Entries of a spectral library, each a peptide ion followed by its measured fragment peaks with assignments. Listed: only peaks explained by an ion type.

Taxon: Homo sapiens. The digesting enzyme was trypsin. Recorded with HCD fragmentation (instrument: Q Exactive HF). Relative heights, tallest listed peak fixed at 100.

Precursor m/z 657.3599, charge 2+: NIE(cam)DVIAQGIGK
129.102 15 y1-H2O
147.113 8 y1
186.124 5 y2-H2O
200.140 100 a2
204.134 18 y2
228.134 20 b2
302.098 6 internal E(cam)D
374.241 17 y4
401.166 6 internal E(cam)DV
414.197 11 b3
485.271 7 y5-NH3
502.303 12 y5
529.225 7 b4
573.337 36 y6
686.420 25 y7
785.493 13 y8
900.515 38 y9
1068.572 4 y10-H2O
1086.579 49 y10
Reliability: 90%